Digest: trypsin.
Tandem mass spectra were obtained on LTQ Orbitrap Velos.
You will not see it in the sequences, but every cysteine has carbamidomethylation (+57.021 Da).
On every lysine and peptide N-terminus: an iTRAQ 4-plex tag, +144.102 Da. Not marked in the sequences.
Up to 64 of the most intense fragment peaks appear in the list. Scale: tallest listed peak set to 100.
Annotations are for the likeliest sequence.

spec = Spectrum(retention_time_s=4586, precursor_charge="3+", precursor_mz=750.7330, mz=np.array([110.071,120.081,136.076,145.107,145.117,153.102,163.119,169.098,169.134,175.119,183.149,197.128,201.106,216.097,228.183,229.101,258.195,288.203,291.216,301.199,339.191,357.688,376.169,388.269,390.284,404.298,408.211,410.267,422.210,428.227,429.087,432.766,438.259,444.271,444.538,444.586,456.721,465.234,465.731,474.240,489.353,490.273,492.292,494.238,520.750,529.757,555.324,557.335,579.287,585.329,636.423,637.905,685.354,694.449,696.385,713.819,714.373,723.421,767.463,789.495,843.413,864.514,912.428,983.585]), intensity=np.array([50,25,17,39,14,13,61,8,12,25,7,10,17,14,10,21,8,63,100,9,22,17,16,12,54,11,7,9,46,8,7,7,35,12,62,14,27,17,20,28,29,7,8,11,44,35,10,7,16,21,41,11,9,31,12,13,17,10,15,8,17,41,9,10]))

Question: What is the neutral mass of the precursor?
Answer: The expression (m/z − 1.00728) × 3 evaluates to 2249.177 Da.

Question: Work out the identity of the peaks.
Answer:
- 110.071: Imm-H
- 120.081: Imm-F
- 145.107: tag ion
- 201.106: int(PM-CO)
- 216.097: int(SQ)
- 229.101: int(PM)
- 291.216: y1
- 339.191: b2
- 357.688: b5++
- 376.169: int(PMF)
- 390.284: y2
- 410.267: a3
- 422.210: b6++
- 432.766: y6++
- 438.259: b3
- 456.721: b7-H2O++
- 465.731: b7++
- 489.353: y3
- 520.750: b8-H2O++
- 529.757: b8++
- 557.335: a4
- 579.287: b9++
- 585.329: b4
- 636.423: y4
- 714.373: b5
- 767.463: y5
- 843.413: b6
- 864.514: y6
- 912.428: b7-H2O

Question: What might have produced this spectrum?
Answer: GHVFEESQVAGTPMFVVK
How sure: 0.99

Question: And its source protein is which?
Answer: Elongation factor 2 (EEF2, P13639), residues 768 to 785.

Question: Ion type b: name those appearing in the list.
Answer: b2, b3, b4, b5, b6, b7, b8 and b9.

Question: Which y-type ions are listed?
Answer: y1, y2, y3, y4, y5 and y6.

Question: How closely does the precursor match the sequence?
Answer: Compared with the calculated m/z (750.7325), the error amounts to +0.6 ppm.